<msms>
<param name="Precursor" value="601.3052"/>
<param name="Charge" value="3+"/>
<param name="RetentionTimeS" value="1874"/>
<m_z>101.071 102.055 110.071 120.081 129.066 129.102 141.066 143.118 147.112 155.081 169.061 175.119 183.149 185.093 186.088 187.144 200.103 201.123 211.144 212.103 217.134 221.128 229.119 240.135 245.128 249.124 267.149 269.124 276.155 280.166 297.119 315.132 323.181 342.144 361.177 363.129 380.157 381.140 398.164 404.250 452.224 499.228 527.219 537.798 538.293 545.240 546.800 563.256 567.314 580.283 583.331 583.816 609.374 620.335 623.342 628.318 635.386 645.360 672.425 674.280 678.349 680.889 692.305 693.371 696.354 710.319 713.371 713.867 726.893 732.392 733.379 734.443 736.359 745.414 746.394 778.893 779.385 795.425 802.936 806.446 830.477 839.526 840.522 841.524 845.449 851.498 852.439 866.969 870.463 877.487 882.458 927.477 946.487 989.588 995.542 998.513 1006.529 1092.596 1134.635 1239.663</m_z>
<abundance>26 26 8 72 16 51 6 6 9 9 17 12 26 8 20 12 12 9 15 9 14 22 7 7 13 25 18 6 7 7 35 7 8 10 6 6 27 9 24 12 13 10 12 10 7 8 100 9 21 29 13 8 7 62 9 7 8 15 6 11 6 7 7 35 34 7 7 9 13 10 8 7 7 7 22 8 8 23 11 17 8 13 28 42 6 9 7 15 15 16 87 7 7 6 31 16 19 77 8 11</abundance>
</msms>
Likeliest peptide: EGQTFFPLSVEYKEK
Match confidence: confident, 99%
Close rivals: none
PTMs: none | Chemical formula: C84H124N18O26 | Error: +0.2 ppm | Share of listed intensity explained: 55% | Bond coverage: 11 of 14 | Protein match: Polyribonucleotide nucleotidyltransferase (pnp, B2UNA9) | Neutral mass: 1800.894 Da | Order not shown by the fragments: E1-Q3, T4-F5
Annotated peaks: 147.112 y(1), 276.155 y(2), 404.250 y(3), 567.314 y(4), 696.354 y(5), 795.425 y(6), 882.458 y(7), 995.542 y(8), 1092.596 y(9), 546.800 y(9) 2+, 1239.663 y(10), 620.335 y(10) 2+, 315.132 b(3), 710.319 b(6), 129.102 y(1)-H2O, 678.349 y(5)-H2O, 537.798 y(9)-H2O 2+, 538.293 y(9)-NH3 2+, 169.061 b(2)-H2O, 297.119 b(3)-H2O, 398.164 b(4)-H2O, 545.240 b(5)-H2O, 692.305 b(6)-H2O, 102.055 a(1), 183.149 internal-PL-CO, 186.088 internal-GQ, 201.123 internal-LS, 211.144 internal-PL, 217.134 internal-FP-CO, 221.128 internal-TF-CO, 229.119 internal-VE, 245.128 internal-FP, 249.124 internal-TF, 101.071 Q immonium, 120.081 F immonium
Further peaks fit a co-eluting peptide: AGALDLEKEAILQNYR, charge 3, m/z 601.99; its peaks: 129.066 b(2), 175.119 y(1), 200.103 b(3), 452.224 y(3), 580.283 y(4), 693.371 y(5), 877.487 y(7), 927.477 b(9), 998.513 b(10), 1006.529 y(8), 1134.635 y(9)

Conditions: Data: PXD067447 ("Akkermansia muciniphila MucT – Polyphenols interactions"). The sample derives from Akkermansia muciniphila ATCC BAA-835. Protein cleavage by trypsin. MS/MS on Orbitrap Exploris 480, fragmentation by HCD.